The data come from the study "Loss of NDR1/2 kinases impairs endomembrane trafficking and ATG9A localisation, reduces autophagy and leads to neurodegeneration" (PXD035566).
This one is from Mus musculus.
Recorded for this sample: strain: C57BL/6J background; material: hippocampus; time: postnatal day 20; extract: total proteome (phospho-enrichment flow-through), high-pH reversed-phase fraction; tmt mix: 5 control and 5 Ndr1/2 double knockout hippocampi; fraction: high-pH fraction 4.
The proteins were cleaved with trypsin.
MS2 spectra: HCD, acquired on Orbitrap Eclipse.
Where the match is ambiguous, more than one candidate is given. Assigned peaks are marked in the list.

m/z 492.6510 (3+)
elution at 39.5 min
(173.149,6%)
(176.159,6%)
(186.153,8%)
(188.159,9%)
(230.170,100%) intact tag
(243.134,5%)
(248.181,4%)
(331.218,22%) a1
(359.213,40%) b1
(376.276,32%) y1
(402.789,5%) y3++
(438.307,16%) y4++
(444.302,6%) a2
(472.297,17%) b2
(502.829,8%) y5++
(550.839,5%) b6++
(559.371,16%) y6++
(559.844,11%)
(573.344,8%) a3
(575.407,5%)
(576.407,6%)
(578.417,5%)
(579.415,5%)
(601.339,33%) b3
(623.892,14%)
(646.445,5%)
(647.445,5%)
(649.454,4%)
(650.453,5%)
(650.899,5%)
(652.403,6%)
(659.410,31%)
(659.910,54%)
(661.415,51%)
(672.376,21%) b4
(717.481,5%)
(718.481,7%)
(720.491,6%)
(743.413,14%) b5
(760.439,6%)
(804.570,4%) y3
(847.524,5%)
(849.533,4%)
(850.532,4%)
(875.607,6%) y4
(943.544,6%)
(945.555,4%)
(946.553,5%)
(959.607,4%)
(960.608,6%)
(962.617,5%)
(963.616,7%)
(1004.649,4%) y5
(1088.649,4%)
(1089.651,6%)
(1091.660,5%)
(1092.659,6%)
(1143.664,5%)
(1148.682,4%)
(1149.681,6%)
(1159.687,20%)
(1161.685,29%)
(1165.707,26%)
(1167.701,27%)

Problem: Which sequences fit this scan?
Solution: [+229.1629]-ELEAAK[+229.1629]K[+229.1629] (0.99)

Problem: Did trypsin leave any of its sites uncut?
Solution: The enzyme failed to cut after K6, giving a count of 1.

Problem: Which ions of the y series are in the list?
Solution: y1, y3, y4, y5 and y6.

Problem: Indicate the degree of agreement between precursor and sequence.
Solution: From the calculated m/z, 492.6515, an error of -1.1 ppm follows.